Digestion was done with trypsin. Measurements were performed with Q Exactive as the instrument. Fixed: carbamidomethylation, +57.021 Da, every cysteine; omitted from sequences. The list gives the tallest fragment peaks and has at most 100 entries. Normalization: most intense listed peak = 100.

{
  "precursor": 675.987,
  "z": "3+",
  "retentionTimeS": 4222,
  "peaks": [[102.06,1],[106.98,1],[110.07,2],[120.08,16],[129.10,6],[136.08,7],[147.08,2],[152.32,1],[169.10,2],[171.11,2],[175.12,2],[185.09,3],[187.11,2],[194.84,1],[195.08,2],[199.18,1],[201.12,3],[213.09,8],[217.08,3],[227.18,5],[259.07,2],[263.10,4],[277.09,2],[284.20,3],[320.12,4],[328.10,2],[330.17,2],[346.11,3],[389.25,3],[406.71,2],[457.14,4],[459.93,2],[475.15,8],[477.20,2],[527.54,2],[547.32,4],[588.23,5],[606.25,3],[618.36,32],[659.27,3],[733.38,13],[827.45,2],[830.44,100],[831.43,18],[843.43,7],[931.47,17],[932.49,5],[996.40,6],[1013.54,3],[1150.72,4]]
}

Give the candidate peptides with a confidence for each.
1. EM[Oxidation]SEIAGFDVTPDAGTTLR	99%

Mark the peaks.
830.44 (y_8), 618.36 (y_6), 120.08 (Imm-F), 733.38 (y_7), 475.15 (b_4-18), 213.09 (b_2-64), 996.40 (b_9), 588.23 (b_5-18), 320.12 (internal-GFD), 263.10 (internal-FD), 547.32 (y_5), 606.25 (b_5), 346.11 (b_3-18), 201.12 (internal-VT), 659.27 (b_6-18), 217.08 (internal-SE), 389.25 (y_3), 406.71 (y_8-18^2+), 330.17 (internal-SEI), 175.12 (y_1), 477.20 (internal-M[Oxidation]SEI), 259.07 (b_2-18), 277.09 (b_2), 102.06 (a_1)